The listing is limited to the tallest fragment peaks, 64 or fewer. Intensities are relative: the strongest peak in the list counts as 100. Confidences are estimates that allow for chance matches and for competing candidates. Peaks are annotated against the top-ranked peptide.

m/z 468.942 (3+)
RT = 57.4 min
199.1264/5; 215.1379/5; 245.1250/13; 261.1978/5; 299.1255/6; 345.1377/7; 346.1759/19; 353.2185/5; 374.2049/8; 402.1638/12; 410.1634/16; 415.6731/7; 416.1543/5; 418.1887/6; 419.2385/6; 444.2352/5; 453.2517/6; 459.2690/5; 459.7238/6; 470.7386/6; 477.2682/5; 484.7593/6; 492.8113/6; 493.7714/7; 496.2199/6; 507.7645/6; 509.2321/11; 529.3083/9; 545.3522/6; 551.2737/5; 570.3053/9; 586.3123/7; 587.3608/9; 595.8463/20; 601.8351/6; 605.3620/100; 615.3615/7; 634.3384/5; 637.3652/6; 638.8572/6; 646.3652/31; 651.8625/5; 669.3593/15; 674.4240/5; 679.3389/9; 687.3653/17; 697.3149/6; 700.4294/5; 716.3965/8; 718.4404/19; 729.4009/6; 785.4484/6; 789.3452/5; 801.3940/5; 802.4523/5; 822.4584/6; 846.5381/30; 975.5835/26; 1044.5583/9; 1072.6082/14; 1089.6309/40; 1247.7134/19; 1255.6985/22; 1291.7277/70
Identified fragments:
605.36: y(5)
718.44: y(6)
846.54: y(7)
975.58: y(8)
1089.63: y(9)
595.85: y(10)++
1291.73: y(11)
646.37: y(11)++
215.14: b(2)
687.37: b(6)
1044.56: b(9)
587.36: y(5)-H2O
700.43: y(6)-H2O
1072.61: y(9)-NH3
637.37: y(11)-H2O++
669.36: b(6)-H2O
245.13: internal PF
345.14: internal TNE
346.18: internal PFT
Peptide call: LTTNEKLPFTLK (near certain)
Modified residues: none
Monoisotopic mass: 1403.8024 Da
Intensity explained: 58%
Bonds covered: 8 of 11
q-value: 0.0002
Neutral mass: 1403.804 Da
Order taken from the database: P8-F9, T10-K12

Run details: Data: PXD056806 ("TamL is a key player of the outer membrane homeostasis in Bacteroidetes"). Sample from Flavobacterium johnsoniae. The sample: medium: CYE medium. The peptides come from proteins digested with trypsin. Instrument | timsTOF Pro.